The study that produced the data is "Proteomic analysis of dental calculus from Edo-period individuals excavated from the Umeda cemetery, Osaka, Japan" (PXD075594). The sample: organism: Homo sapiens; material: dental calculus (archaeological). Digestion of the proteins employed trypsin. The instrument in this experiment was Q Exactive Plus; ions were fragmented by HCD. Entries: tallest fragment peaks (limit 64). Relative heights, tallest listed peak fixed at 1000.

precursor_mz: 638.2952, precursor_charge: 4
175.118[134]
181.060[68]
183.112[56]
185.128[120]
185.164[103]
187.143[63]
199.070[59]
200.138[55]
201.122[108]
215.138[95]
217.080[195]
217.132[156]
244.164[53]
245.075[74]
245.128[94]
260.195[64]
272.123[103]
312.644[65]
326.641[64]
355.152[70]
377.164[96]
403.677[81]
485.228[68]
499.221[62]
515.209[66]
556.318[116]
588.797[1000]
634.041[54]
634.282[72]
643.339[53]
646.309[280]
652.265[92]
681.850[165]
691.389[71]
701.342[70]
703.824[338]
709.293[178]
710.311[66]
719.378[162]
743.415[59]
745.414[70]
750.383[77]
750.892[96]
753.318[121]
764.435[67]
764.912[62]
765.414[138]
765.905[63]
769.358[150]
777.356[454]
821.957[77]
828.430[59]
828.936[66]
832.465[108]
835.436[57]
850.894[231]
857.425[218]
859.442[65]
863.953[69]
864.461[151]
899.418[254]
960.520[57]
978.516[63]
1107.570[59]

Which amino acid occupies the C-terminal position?
Arginine (R).

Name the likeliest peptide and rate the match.
DEGGRHTPFFDN(+0.98)YRPQFYFR [99%]

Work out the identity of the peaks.
588.797 y8++
777.356 y11++
703.824 y10++
646.309 y9++
899.418 y13++
850.894 y12++
857.425 y6+
217.080 a2+
217.132 internal PF-CO
769.358 y18+++
175.118 y1+
753.318 b7+
377.164 b7++
245.128 internal PF
245.075 b2+
326.641 b6++
499.221 b9++